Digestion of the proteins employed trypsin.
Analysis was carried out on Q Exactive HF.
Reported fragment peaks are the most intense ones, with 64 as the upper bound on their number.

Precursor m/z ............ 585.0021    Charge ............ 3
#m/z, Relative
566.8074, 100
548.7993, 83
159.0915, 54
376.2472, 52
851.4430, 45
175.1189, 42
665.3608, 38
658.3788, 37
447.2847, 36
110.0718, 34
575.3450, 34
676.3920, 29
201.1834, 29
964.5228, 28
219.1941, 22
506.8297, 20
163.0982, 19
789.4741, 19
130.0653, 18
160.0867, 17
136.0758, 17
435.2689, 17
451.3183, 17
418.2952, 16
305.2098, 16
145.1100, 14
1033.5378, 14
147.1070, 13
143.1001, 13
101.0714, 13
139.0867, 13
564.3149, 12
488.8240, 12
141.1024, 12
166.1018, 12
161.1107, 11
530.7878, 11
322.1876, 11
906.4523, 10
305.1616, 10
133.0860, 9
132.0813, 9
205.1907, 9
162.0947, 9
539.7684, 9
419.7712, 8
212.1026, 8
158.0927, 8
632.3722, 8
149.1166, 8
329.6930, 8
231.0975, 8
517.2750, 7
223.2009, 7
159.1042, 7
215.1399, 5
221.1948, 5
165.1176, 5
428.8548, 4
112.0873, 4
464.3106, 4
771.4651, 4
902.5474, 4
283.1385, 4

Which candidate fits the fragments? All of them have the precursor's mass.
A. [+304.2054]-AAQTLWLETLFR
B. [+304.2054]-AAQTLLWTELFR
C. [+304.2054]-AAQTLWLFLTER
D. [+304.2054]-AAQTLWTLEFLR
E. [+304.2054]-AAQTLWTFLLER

B fits best.

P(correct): 0.99
Fragment matches:
ion	m/z
imm. W	159.0915
b1	376.2472
y6	851.4430
y1	175.1189
y5	665.3608
b4-H2O	658.3788
b2	447.2847
b3	575.3450
b4	676.3920
y7	964.5228
b5	789.4741
y3	435.2689
cleaved tag	305.2098
imm. Q	101.0714
y4	564.3149
y8-NH3^2	530.7878
y2	322.1876
y2-NH3	305.1616
y1-NH3	158.0927
int(TE)	231.0975
int(TL)	215.1399
imm. R-NH3	112.0873
b5-H2O	771.4651
b6	902.5474